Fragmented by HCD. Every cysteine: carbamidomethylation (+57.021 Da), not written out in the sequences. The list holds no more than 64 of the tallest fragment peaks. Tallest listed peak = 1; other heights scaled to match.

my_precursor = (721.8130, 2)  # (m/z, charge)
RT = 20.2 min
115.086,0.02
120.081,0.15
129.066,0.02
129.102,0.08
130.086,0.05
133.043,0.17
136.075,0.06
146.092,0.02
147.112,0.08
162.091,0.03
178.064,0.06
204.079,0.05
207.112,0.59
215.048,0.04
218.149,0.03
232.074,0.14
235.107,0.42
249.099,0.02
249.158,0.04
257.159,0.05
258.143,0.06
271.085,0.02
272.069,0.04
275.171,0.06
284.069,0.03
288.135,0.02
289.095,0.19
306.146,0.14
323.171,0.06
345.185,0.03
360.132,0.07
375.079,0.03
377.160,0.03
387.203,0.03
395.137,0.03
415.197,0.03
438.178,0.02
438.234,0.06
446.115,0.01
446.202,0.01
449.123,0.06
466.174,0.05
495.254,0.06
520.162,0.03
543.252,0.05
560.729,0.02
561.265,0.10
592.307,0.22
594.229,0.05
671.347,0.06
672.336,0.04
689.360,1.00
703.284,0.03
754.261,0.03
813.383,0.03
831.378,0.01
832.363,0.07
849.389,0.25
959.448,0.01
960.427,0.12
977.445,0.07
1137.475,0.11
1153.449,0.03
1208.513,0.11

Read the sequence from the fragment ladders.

The precursor, m/z 721.8130 with charge state 2+, has neutral mass 1441.611 Da.

y series from the C-terminal end, starting value H2O + H+ (19.018):
y1 147.112: +128.094 = K
y2 275.171: +128.059 = Q
y3 438.234: +163.063 = Y
y4 495.254: +57.020 = G
y5 592.307: +97.053 = P
y6 689.360: +97.053 = P
y7 849.389: +160.029 = C(+57.02)
y8 977.445: +128.056 = Q
y9 1137.475: +160.030 = C(+57.02)
y10 1208.513: +71.038 = A
How far from the last y ion to MH+? 234.11 = maybe A + Y, or F + S, or H + P; order not shown

We read the b series from the N-terminus, starting from a proton (1.007):
b2 235.107: +234.100 = maybe A + Y, or F + S, or H + P; order not shown
b3 306.146: +71.039 = A
b4 466.174: +160.028 = C(+57.02)
b5 594.229: +128.055 = Q
b6 754.261: +160.032 = C(+57.02)

Sequence with mass gaps: [234.100 Da]ACQCPPGYQK.

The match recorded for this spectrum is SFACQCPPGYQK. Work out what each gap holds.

- SF: calculated 234.100, observed 234.100
Peptide mass: 1441.612 Da (calculated).

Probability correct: 99%
Interpreted peaks:
147.112: y1 +K
275.171: y2 +Q
438.234: y3 +Y
495.254: y4 +G
592.307: y5 +P
689.360: y6 +P
345.185: y6 2+
849.389: y7 +C
977.445: y8 +Q
1137.475: y9 +C
1208.513: y10 +A
235.107: b2 +SF
306.146: b3 +A
466.174: b4 +C
594.229: b5 +Q
754.261: b6 +C
129.102: y1-H2O
130.086: y1-NH3
257.159: y2-H2O
258.143: y2-NH3
672.336: y6-NH3
832.363: y7-NH3
960.427: y8-NH3
560.729: y9-NH3 2+
288.135: b3-H2O
207.112: a2
438.178: a4
204.079: int AC-CO
232.074: int AC
289.095: int CQ
360.132: int ACQ
415.197: int PPGY
446.202: int PGYQ
449.123: int CQC
520.162: int ACQC
543.252: int PPGYQ
120.081: immonium F
133.043: immonium C(cam)
136.075: immonium Y